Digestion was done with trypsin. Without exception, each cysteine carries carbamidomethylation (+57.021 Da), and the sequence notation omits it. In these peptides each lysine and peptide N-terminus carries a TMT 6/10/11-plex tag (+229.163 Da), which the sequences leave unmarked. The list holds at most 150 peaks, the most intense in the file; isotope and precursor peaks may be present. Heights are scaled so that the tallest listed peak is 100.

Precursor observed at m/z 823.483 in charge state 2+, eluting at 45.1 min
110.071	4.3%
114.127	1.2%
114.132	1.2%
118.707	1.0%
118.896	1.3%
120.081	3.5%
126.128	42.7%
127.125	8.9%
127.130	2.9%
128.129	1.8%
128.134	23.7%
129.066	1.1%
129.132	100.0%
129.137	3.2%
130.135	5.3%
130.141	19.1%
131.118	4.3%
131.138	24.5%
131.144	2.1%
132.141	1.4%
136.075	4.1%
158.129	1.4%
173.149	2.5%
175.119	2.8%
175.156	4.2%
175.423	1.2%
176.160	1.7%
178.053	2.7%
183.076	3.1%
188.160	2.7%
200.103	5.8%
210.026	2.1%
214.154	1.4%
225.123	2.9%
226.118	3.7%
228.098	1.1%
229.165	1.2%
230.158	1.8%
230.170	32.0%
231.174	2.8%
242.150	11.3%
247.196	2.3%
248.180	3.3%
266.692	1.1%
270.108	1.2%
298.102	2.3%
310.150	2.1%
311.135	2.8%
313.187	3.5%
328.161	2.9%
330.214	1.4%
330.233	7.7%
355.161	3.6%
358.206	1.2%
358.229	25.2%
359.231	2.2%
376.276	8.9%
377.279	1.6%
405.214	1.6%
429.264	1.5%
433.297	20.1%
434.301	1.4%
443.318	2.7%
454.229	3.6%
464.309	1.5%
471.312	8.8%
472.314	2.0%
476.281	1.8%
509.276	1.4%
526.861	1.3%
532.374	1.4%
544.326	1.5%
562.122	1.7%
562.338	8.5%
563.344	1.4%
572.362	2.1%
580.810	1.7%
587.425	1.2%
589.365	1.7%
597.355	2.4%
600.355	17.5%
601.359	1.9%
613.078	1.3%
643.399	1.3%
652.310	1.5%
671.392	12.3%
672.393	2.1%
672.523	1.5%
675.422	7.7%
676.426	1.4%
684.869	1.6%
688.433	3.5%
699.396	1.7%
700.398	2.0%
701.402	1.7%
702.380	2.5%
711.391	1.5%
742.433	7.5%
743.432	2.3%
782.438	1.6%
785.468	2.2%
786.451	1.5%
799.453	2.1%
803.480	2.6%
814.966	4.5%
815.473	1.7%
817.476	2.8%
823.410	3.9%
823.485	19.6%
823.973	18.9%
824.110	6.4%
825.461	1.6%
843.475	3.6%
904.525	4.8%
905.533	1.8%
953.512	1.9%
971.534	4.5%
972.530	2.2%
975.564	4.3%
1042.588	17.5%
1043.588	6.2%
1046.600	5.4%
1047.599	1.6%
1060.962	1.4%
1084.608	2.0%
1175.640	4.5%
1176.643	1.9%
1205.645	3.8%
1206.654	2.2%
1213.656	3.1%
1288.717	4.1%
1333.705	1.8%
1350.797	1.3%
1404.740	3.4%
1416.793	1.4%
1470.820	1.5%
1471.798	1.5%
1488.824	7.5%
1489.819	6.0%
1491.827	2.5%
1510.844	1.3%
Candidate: QLEAATQLEGK
Confidence in the match: confident, 99%
Next best: -
Modifications: only the fixed ones
Theoretical neutral mass: 1644.9452 Da
Matched intensity: 67%
Cleavages seen: 10 of 10
Observed mass: 1644.951 Da
Stretches of unproven order: none
Peak identities: y1 +K at 376.276; y2 +G at 433.297; y3 +E at 562.338; y4 +L at 675.422; y5 +Q at 803.480; y6 +T at 904.525; y7 +A at 975.564; y8 +A at 1046.600; y9 +E at 1175.640; y10 +L at 1288.717; b1 +Q at 358.229; b2 +L at 471.312; b3 +E at 600.355; b4 +A at 671.392; b5 +A at 742.433; b6 +T at 843.475; b7 +Q at 971.534; b8 +L at 1084.608; b9 +E at 1213.656; y3-H2O at 544.326; y5-H2O at 785.468; y5-NH3 at 786.451; b6-H2O at 825.461; b7-H2O at 953.512; a1 at 330.233; a2 at 443.318; a3 at 572.362; a4 at 643.399; precursor-NH3^2+ at 814.966; int QL-CO at 214.154; int QL at 242.150; intact tag at 230.170; reporter ion at 126.128; reporter ion at 127.125; reporter ion at 127.130; reporter ion at 128.129; reporter ion at 128.134; reporter ion at 129.132; reporter ion at 129.137; reporter ion at 130.135; reporter ion at 130.141; reporter ion at 131.138; reporter ion at 131.144; reporter ion 13C at 132.141; intact tag 13C at 231.174; b1 13C at 359.231; y1 13C at 377.279; y2 13C at 434.301; b2 13C at 472.314; y3 13C at 563.344; b3 13C at 601.359; b4 13C at 672.393; y4 13C at 676.426; b5 13C at 743.432; precursor-NH3^2+ 13C at 815.473; y6 13C at 905.533; b7 13C at 972.530; y8 13C at 1047.599; y9 13C at 1176.643